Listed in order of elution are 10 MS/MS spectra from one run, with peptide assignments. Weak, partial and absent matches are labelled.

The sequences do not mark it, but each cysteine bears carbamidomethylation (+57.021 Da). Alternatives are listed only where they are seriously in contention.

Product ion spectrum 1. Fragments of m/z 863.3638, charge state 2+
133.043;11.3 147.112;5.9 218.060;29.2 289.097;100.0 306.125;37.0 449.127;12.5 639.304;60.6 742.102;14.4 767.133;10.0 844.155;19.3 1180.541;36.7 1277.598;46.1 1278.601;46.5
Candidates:
1. CGACPPGYSGNGIQCK (0.90)
Modified residues: only the fixed ones; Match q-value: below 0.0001; Source protein: Thrombospondin-1 (Thbs1, P35441); Taxon: Mus musculus; Residues whose order the peaks leave open: C1-G2, P6-C15
Matched peaks: 289.097 = b3, 639.304 = y12++, 1278.601 = y12 M+1, 1277.598 = y12, 1180.541 = y11, 218.060 = b2, 449.127 = b4, 133.043 = a1, 147.112 = y1

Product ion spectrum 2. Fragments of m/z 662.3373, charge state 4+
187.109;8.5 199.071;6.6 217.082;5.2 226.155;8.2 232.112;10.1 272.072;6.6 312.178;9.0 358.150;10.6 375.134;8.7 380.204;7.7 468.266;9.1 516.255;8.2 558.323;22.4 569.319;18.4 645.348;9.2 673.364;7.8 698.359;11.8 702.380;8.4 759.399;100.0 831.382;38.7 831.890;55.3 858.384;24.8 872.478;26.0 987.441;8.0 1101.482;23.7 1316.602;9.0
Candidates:
1. VGMDSTTVNYFALFEVINHSFVR (0.60)
Matched peaks: 759.399 = y6, 872.478 = y7, 645.348 = y5, 380.204 = y6++

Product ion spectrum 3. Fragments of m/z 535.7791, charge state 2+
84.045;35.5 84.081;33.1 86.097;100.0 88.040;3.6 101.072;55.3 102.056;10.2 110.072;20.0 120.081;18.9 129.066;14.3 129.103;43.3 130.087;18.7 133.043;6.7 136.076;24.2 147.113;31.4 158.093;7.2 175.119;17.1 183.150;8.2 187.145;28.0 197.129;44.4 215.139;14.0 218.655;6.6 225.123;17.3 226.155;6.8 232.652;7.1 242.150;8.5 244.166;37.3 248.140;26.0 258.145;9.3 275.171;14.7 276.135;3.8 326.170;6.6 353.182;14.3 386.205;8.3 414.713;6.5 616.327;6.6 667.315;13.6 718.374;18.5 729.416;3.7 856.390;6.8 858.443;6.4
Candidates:
1. [Gln->pyro-Glu]-QLQSDLQQK (0.99)
Modified residues: cyclisation to pyroglutamate on the N-terminus; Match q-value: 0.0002; Residues whose order the peaks leave open: Q1-L2, S4-Q7
Matched peaks: 86.097 = imm L/I, 101.072 = imm Q, 197.129 = a2, 129.103 = y1-H2O, 84.045 = a1, 84.081 = imm K-NH3, 147.113 = y1, 130.087 = y1-NH3, 718.374 = y6, 225.123 = b2, 275.171 = y2, 353.182 = b3, 258.145 = y2-NH3, 242.150 = internal LQ, 386.205 = y3-NH3, 414.713 = y7-H2O++, 88.040 = imm D

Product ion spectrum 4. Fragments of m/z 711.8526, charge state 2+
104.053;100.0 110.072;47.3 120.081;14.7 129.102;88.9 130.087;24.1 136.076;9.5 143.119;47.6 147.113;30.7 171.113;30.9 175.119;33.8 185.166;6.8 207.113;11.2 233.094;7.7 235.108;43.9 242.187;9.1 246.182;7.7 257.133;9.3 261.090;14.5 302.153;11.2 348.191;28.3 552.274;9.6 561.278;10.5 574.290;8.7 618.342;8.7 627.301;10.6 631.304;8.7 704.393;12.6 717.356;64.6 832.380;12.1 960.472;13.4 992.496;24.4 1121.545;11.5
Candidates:
1. GLMESEEKLCVK (0.90)
Modified residues: only the fixed ones; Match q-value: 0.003; Source protein: Inositol 1,4,5-trisphosphate-gated calcium channel ITPR3 (Itpr3, P70227); Taxon: Mus musculus; Residues whose order the peaks leave open: G1-L2, S5-C10
Matched peaks: 104.053 = imm M, 129.102 = y1-H2O, 143.119 = a2, 171.113 = b2, 147.113 = y1, 992.496 = y8, 130.087 = y1-NH3, 1121.545 = y9, 302.153 = b3, 561.278 = y9++, 552.274 = y9-H2O++, 246.182 = y2

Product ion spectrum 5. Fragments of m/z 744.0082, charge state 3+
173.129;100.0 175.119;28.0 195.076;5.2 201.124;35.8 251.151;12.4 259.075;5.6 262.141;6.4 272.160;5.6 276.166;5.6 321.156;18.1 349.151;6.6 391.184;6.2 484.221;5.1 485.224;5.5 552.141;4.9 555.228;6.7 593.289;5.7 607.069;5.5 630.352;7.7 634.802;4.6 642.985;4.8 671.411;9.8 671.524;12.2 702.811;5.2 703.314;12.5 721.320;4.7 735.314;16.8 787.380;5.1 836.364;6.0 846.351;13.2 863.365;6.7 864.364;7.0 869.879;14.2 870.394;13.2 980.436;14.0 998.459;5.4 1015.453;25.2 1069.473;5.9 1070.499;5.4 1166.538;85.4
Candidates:
1. TVAGYGQYSHPAEFETTSER (0.90)
Modified residues: none; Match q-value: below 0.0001; Source protein: Ephrin type-B receptor 3 (Ephb3, P54754); Taxon: Mus musculus; Residues whose order the peaks leave open: T1-V2, G4-H10, E13-E15, T17-E19
Matched peaks: 173.129 = a2, 1166.538 = y10, 201.124 = b2, 175.119 = y1, 1015.453 = y18++, 869.879 = b16++, 980.436 = y8-H2O, 349.151 = internal YGQ, 1069.473 = y9, 593.289 = y5, 272.160 = b3, 998.459 = y8

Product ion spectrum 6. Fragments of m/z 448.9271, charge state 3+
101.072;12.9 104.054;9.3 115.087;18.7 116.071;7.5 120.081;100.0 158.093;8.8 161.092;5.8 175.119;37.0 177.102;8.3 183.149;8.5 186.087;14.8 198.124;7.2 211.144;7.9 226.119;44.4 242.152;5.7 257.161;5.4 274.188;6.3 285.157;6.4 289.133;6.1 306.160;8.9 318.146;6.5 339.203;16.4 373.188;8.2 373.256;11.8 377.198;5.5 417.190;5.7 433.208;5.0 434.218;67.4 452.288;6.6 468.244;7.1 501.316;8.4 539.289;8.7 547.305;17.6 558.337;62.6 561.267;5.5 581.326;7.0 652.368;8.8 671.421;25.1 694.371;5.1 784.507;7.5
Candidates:
1. TSFPQILGQVVR (0.99)
Modified residues: none; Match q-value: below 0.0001; Source protein: GPI inositol-deacylase (Pgap1, Q3UUQ7); Taxon: Mus musculus; Residues whose order the peaks leave open: T1-P4
Matched peaks: 120.081 = imm F, 558.337 = y5, 226.119 = internal PQ, 175.119 = y1, 671.421 = y6, 339.203 = internal PQI, 186.087 = internal GQ, 101.072 = imm Q, 373.256 = y3, 158.093 = y1-NH3, 501.316 = y4, 373.188 = internal FPQ, 784.507 = y7, 198.124 = internal PQ-CO, 452.288 = internal PQIL, 318.146 = b3-H2O, 285.157 = internal GQV, 274.188 = y2, 161.092 = a2, 242.152 = internal QI, 561.267 = b5, 257.161 = y2-NH3, 433.208 = b4

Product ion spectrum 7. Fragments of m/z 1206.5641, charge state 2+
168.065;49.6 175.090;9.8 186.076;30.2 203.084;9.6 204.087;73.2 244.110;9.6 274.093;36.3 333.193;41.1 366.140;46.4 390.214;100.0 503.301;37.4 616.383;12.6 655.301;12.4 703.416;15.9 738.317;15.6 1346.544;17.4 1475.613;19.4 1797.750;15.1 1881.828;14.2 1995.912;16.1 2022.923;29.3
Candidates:
1. AMEELEDREGWEYASLIGWK (0.90)
Modified residues: none; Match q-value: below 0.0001; Source protein: Myoferlin (Myof, Q69ZN7); Taxon: Mus musculus; Residues whose order the peaks leave open: A1-M2, E3-E12, Y13-A14, W19-K20
Matched peaks: 390.214 = y3, 333.193 = y2, 503.301 = y4, 2022.923 = b17, 1475.613 = b12, 703.416 = y6, 738.317 = b12++, 616.383 = y5, 175.090 = a2, 244.110 = internal GW, 203.084 = b2

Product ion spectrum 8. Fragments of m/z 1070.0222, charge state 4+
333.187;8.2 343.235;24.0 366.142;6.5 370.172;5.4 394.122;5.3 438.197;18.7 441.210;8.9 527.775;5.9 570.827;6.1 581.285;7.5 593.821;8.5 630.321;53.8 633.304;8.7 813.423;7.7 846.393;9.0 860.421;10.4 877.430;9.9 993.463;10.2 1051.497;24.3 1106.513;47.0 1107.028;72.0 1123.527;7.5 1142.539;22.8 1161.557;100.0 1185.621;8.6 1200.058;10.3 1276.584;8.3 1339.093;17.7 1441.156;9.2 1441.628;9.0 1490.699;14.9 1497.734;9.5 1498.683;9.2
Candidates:
1. ISGLGGM[Oxidation]KPNTLVLGFYDDAPPQDHFLTDPAFSEPAEGTR (0.60)
Matched peaks: 1161.557 = y11, 630.321 = y6, 1106.513 = y20++, 438.197 = internal PPQD, 1490.699 = y14, 993.463 = y9, 846.393 = y8, 1185.621 = b12, 1276.584 = y12, 333.187 = y3, 581.285 = y11++, 527.775 = b11-H2O++, 394.122 = internal YDD

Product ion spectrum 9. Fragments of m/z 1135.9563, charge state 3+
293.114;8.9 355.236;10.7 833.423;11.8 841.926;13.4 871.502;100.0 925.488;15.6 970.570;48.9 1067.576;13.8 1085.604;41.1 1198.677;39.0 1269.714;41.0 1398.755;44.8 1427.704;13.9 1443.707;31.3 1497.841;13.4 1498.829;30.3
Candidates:
1. VPLFIRPEDDDEKQLLVEAIDVPVGTATLGR (0.90)
Modified residues: none; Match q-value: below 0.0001; Source protein: Integrin beta-4 (Itgb4, A2A863); Taxon: Mus musculus; Residues whose order the peaks leave open: V1-D9, D10-Q14, P23-R31
Matched peaks: 871.502 = y9, 970.570 = y10, 1398.755 = y14, 1085.604 = y11, 1269.714 = y13, 1198.677 = y12, 1067.576 = b9, 1497.841 = y15, 841.926 = b14++, 833.423 = b14-NH3++, 355.236 = internal QLL

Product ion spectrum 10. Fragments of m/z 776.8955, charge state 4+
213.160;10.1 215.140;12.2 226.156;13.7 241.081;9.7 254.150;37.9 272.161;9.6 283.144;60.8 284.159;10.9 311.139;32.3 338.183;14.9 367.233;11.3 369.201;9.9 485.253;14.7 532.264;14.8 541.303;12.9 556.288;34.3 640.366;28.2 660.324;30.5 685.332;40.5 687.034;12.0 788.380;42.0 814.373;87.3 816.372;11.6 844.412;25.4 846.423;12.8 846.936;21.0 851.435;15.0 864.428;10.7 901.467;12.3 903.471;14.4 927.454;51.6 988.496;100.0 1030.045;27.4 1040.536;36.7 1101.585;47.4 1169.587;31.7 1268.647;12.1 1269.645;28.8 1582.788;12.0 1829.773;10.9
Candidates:
1. YFPVSSLGVLQEDSSNIVELLEEAFYR (0.90)
Modified residues: none; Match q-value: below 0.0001; Source protein: Integrin beta-4 (Itgb4, A2A863); Taxon: Mus musculus; Residues whose order the peaks leave open: Y1-F2, P3-G8, V9-S14, S15-I17, Y26-R27
Matched peaks: 814.373 = y6, 283.144 = a2, 927.454 = y7, 685.332 = y5, 1040.536 = y8, 556.288 = y4, 311.139 = b2, 1169.587 = y9, 851.435 = b8, 338.183 = y2, 485.253 = y3, 1268.647 = y10, 1582.788 = y13, 284.159 = internal PVS, 213.160 = internal VL

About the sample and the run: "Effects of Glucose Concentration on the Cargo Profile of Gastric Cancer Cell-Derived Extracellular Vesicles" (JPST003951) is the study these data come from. The sample originates from Mus musculus. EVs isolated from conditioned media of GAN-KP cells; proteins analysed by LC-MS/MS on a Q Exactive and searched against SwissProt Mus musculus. Sample conditions: strain: GAN-KP gastric cancer cells; material: extracellular vesicles from conditioned medium. The protease used was trypsin. Which instrument? Q Exactive.